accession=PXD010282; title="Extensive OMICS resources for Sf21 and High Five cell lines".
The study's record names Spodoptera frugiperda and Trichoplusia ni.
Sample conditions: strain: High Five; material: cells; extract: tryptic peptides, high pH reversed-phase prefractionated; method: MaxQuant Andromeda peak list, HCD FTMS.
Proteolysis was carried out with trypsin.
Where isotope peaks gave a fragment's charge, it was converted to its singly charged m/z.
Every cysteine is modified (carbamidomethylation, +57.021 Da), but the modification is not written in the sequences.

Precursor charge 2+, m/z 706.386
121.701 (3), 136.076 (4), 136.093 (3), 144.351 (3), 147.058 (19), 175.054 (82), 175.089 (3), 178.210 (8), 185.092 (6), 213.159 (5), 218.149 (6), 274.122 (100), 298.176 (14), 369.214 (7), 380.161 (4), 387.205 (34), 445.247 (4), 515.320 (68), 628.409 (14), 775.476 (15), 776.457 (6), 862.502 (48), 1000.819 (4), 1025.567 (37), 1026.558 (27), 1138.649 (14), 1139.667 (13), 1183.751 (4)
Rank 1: (+43.01)-MVLYSFLPSIAK
P(correct): 0.90
Formula: C67H106N14O17S; Calculated mass: 1410.7581 Da; Explained intensity: 86%; Bond coverage: 8 of 11; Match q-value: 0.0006; Protein match: Sortilin-related receptor (LOC113495973, A0A7E5VR08); Protein's organism: Trichoplusia ni
Peak labels:
136.076: Imm-Y
147.058: a1
175.054: b1
185.092: internal-PS
213.159: internal-VL
218.149: y2
274.122: b2
298.176: internal-LPS
369.214: internal-PSIA
387.205: b3
445.247: internal-SFLP
515.320: y5
628.409: y6
775.476: y7
862.502: y8
1025.567: y9
1138.649: y10